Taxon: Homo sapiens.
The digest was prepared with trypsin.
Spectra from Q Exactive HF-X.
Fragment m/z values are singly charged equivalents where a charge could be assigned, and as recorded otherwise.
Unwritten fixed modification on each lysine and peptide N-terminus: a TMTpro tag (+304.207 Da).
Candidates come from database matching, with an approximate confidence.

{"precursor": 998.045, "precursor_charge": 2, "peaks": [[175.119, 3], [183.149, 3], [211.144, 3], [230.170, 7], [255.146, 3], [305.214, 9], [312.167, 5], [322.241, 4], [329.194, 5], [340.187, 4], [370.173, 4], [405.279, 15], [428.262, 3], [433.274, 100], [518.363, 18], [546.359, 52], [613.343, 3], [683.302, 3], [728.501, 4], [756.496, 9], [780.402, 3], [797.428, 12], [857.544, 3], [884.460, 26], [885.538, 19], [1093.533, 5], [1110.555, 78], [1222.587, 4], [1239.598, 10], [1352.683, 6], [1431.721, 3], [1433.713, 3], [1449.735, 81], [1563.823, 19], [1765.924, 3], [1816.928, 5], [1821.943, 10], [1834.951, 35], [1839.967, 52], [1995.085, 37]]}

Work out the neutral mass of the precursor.
Taking the proton mass 1.00728 off the m/z and then multiplying by 2 gives 1994.075 Da.

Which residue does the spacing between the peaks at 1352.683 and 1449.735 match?
Difference 97.052, in line with proline (P) (residue mass 97.053).

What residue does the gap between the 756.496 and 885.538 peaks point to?
The spacing of 129.042 matches glutamate (E), whose residue mass is 129.043.

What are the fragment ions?
175.119 y1 +R, 329.194 y3 +GP, 428.262 y4 +V, 613.343 y6 +GQ, 797.428 y8 +PS, 884.460 y9 +S, 1110.555 y11 +PE, 1239.598 y12 +E, 1352.683 y13 +L, 1449.735 y14 +P, 433.274 b1 +Q, 546.359 b2 +L, 756.496 b4 +PL, 885.538 b5 +E, 255.146 y2-NH3, 312.167 y3-NH3, 780.402 y8-NH3, 1093.533 y11-NH3, 1431.721 y14-H2O, 405.279 a1, 518.363 a2, 728.501 a4, 857.544 a5, 1995.085 p, 183.149 int(LP-CO), 211.144 int(LP), 340.187 int(PLE), 370.173 int(PSGQ), 305.214 tag ion

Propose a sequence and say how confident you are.
QLPLEPESPSGQVGPR (prob. 0.99)

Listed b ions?
b1, b2, b4 and b5.

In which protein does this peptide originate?
MAP7 domain-containing protein 1 (MAP7D1, Q3KQU3), residues 63 to 78.

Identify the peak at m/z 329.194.
m/z 329.194 is y3: the last 3 residues (GPR), charge 1+.